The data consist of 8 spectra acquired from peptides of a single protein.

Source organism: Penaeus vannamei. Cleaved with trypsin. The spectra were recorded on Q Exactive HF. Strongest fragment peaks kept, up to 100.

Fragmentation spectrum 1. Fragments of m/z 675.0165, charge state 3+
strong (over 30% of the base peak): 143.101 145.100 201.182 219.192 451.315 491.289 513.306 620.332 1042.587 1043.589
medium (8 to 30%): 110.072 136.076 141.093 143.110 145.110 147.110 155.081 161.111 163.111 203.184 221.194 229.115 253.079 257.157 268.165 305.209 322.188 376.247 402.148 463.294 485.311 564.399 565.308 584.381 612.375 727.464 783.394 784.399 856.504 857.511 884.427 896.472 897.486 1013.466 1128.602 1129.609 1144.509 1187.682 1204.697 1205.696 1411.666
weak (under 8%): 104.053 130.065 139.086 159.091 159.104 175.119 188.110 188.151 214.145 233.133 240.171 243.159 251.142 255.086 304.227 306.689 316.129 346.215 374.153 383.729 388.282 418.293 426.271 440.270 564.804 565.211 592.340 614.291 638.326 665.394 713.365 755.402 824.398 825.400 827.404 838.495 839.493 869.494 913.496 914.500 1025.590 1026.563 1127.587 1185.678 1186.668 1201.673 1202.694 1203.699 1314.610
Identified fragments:
175.12: y1 +R
322.19: y2 +F
614.29: y4 +YE
713.37: y5 +V
827.40: y6 +N
884.43: y7 +G
1013.47: y8 +E
1144.51: y9 +M
1314.61: y11 +GL
1411.67: y12 +P
824.40: y14++ +HV
376.25: b1 +[iTRAQ8plex]-A
513.31: b2 +H
257.16: b2++
612.38: b3 +V
306.69: b3++
383.73: b5++ +PG
440.27: b6++ +L
346.22: b4-H2O++
485.31: a2
584.38: a3
104.05: immonium M
110.07: immonium H
136.08: immonium Y
305.21: intact tag
Proposed sequence: [iTRAQ8plex]-AHVPGLMEGNVYEFR
Certainty: 0.99

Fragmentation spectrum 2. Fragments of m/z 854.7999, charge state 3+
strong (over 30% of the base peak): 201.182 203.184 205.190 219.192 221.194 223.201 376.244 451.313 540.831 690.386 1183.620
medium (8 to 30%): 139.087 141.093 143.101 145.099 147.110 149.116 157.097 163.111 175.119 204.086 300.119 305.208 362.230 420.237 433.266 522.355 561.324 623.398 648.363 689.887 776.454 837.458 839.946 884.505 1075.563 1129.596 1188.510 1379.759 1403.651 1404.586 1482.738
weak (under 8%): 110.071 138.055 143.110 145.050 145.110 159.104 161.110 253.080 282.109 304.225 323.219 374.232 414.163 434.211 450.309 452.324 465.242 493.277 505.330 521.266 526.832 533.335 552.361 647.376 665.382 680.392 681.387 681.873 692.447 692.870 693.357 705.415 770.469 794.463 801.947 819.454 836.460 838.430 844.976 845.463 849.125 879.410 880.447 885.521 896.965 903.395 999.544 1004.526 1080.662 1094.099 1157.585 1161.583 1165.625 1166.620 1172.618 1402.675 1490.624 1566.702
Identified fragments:
451.31: y1 +K[iTRAQ8plex]
522.36: y2 +A
623.40: y3 +T
770.47: y4 +F
884.51: y5 +N
999.54: y6 +D
1183.62: y8 +PS
693.36: y10++ +SD
1482.74: y11 +P
1094.10: y15++
376.24: b1 +[iTRAQ8plex]-A
433.27: b2 +G
561.32: b3 +Q
648.36: b4 +S
1080.66: b5 +K[iTRAQ8plex]
540.83: b5++
1379.76: b8 +PSD
690.39: b8++
839.95: b11++ +PSD
896.97: b12++ +N
505.33: y2-NH3
1165.63: y8-H2O
1166.62: y8-NH3
681.39: b8-H2O++
681.87: b8-NH3++
533.34: a3
849.13: p-NH3+++
282.11: int PSD-H2O
300.12: int PSD
414.16: int PSDN
705.42: int GQSK[iTRAQ8plex]
Proposed sequence: [iTRAQ8plex]-AGQSK[iTRAQ8plex]PSDPSDNFTAK[iTRAQ8plex]
Certainty: 0.99

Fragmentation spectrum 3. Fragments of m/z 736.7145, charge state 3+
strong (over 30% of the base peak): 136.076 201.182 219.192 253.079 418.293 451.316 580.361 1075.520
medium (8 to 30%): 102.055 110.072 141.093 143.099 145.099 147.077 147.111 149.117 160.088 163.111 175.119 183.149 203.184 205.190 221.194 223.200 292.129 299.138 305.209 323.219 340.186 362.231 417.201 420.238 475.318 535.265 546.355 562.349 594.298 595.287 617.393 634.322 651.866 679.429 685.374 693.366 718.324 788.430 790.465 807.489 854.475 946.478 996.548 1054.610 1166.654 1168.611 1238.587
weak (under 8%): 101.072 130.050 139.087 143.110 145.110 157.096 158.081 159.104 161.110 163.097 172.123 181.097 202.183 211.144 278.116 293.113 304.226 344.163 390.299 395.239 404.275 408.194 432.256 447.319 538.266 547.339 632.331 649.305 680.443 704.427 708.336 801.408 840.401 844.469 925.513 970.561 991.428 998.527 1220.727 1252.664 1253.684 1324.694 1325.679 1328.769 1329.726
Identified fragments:
451.32: y1 +K[iTRAQ8plex]
580.36: y2 +E
679.43: y3 +V
807.49: y4 +Q
970.56: y5 +Y
420.24: b1 +[iTRAQ8plex]-D
535.27: b2 +D
649.31: b4 +GG
946.48: b7 +SPI
1075.52: b8 +E
1238.59: b9 +Y
562.35: y2-H2O
790.47: y4-NH3
395.24: y4-H2O++
718.32: b5-H2O
340.19: int PIE
101.07: immonium Q
102.06: immonium E
136.08: immonium Y
Proposed sequence: [iTRAQ8plex]-DDGGSPIEYYQVEK[iTRAQ8plex]
Certainty: 0.99

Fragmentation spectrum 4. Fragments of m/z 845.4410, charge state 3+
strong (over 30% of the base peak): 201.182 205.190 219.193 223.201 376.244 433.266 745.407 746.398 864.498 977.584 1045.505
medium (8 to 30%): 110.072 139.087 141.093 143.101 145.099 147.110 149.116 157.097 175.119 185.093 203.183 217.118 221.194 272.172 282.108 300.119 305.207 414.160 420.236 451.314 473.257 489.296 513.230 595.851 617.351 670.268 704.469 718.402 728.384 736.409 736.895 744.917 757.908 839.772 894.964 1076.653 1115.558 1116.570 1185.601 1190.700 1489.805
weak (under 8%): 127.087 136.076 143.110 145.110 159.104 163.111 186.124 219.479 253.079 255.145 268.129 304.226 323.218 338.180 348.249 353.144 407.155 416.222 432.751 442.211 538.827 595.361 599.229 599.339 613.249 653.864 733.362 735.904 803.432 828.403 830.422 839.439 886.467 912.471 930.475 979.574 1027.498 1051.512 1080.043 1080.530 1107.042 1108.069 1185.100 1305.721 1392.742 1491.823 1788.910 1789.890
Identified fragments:
175.12: y1 +R
272.17: y2 +P
704.47: y3 +K[iTRAQ8plex]
864.50: y4 +C[Carbamidomethyl]
432.75: y4++
977.58: y5 +I
489.30: y5++
1076.65: y6 +V
538.83: y6++
1190.70: y7 +N
595.85: y7++
1305.72: y8 +D
1392.74: y9 +S
1489.81: y10 +P
745.41: y10++
1788.91: y13 +PSD
894.96: y13++
1051.51: y16++ +PSE
1080.04: y17++ +G
376.24: b1 +[iTRAQ8plex]-A
433.27: b2 +G
617.35: b4 +PS
746.40: b5 +E
930.48: b7 +PS
1045.51: b8 +D
255.15: y2-NH3
736.41: y10-H2O++
736.90: y10-NH3++
886.47: y13-NH3++
599.34: b4-H2O
728.38: b5-H2O
912.47: b7-H2O
1027.50: b8-H2O
348.25: a1
718.40: a5
839.44: p-H2O+++
839.77: p-NH3+++
157.10: int PS-CO
185.09: int PS
282.11: int PSD-H2O
300.12: int PSD
414.16: int PSDN
513.23: int PSDNV
599.23: int PSDPSD
613.25: int PSEPSD
Proposed sequence: [iTRAQ8plex]-AGPSEPSDPSDNVIC[Carbamidomethyl]K[iTRAQ8plex]PR
Certainty: 0.99

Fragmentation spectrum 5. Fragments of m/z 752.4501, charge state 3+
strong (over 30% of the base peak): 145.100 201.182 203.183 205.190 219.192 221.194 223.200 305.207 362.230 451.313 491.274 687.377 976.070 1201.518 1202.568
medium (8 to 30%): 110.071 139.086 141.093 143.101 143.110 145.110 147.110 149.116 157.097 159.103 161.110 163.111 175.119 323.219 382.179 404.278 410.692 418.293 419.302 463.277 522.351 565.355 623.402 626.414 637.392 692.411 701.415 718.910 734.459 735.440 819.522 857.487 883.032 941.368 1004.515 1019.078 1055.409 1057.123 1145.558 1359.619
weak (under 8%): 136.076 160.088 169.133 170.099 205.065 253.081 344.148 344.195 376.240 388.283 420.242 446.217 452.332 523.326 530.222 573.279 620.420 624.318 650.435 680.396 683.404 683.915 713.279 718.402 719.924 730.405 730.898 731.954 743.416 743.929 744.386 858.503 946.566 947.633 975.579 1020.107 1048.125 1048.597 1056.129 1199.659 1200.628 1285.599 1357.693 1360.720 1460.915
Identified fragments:
451.31: y1 +K[iTRAQ8plex]
522.35: y2 +A
623.40: y3 +T
819.52: y5 +PV
626.41: y6++ +K[iTRAQ8plex]
683.92: y7++ +D
883.03: y11++
362.23: b1 +[iTRAQ8plex]-G
491.27: b2 +E
701.42: b4 +PL
1004.52: b7 +TSD
718.91: b8++ +K[iTRAQ8plex]
683.40: b4-H2O
858.50: b11-H2O++
463.28: a2
Proposed sequence: [iTRAQ8plex]-GEPLTSDK[iTRAQ8plex]PVTAK[iTRAQ8plex]
Certainty: 0.99

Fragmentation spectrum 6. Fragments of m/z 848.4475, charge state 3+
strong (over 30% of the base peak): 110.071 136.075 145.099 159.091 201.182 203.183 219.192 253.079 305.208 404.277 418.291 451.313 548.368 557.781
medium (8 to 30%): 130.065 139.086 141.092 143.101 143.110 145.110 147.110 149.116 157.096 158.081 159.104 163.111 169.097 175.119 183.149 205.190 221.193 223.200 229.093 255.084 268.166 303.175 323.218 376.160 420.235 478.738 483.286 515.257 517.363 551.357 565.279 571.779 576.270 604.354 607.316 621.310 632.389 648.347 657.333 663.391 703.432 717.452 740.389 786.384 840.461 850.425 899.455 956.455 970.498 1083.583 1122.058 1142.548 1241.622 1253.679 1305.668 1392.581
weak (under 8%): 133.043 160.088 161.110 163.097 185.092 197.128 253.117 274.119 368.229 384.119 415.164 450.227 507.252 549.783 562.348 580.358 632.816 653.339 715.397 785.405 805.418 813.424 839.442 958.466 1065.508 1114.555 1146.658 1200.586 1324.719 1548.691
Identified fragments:
451.31: y1 +K[iTRAQ8plex]
548.37: y2 +P
663.39: y3 +D
420.24: b1 +[iTRAQ8plex]-D
648.35: b3 +LD
785.41: b4 +H
899.46: b6 +GG
450.23: b6++
956.46: b7 +G
478.74: b7++
1142.55: b8 +W
571.78: b8++
1241.62: b9 +V
621.31: b9++
1114.56: a8
268.17: int VPA
110.07: immonium H
159.09: immonium W
305.21: intact tag
Proposed sequence: [iTRAQ8plex]-DLDHGGGWVPAVSWVDPK[iTRAQ8plex]
Certainty: 0.90

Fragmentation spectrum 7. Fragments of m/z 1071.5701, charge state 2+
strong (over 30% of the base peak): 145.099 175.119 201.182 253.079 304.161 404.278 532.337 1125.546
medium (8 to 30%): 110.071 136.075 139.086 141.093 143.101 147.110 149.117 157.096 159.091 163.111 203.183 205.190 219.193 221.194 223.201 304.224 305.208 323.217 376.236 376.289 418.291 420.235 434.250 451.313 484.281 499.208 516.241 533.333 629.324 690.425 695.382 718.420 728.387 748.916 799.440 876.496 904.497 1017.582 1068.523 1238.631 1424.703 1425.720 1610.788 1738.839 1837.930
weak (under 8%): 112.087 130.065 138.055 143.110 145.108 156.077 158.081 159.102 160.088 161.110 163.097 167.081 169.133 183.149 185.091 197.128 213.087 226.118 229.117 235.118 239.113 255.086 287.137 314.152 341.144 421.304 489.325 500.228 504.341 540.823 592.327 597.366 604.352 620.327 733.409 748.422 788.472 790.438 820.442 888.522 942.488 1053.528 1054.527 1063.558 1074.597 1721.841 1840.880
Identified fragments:
175.12: y1 +R
304.16: y2 +E
516.24: y4 +PD
629.32: y5 +I
728.39: y6 +V
1068.52: y9 +PNE
1125.55: y10 +G
1238.63: y11 +I
1424.70: y12 +W
1610.79: y13 +W
1738.84: y14 +Q
404.28: b1 +[iTRAQ8plex]-V
532.34: b2 +Q
718.42: b3 +W
904.50: b4 +W
1017.58: b5 +I
1074.60: b6 +G
287.14: y2-NH3
499.21: y4-NH3
1721.84: y14-NH3
376.29: a1
504.34: a2
690.43: a3
876.50: a4
341.14: int PNE
112.09: immonium R-NH3
159.09: immonium W
305.21: intact tag
Proposed sequence: [iTRAQ8plex]-VQWWIGPNEVIPDER
Certainty: 0.99

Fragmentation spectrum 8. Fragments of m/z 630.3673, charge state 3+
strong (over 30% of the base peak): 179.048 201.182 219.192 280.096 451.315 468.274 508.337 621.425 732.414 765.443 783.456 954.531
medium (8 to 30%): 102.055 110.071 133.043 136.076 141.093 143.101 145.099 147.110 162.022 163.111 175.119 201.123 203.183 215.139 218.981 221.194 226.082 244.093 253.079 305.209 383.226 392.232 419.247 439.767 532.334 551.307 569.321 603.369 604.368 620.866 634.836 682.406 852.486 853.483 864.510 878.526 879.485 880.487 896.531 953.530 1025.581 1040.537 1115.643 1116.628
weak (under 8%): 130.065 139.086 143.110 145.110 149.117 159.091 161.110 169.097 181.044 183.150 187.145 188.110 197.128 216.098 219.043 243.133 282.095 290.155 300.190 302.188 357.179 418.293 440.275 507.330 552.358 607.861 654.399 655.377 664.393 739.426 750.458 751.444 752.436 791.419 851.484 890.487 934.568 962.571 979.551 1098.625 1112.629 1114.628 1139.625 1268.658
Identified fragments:
451.32: y1 +K[iTRAQ8plex]
508.34: y2 +G
621.43: y3 +L
750.46: y4 +E
864.51: y5 +N
468.27: b1 +[iTRAQ8plex]-Y
569.32: b2 +T
682.41: b3 +L
783.46: b4 +T
896.53: b5 +L
1025.58: b6 +E
1139.63: b7 +N
1268.66: b8 +E
551.31: b2-H2O
664.39: b3-H2O
765.44: b4-H2O
878.53: b5-H2O
440.28: a1
102.06: immonium E
136.08: immonium Y
305.21: intact tag
Proposed sequence: [iTRAQ8plex]-YTLTLENELGK[iTRAQ8plex]
Certainty: 0.99

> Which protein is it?
Projectin (C7M84_009914, A0A423T5F8).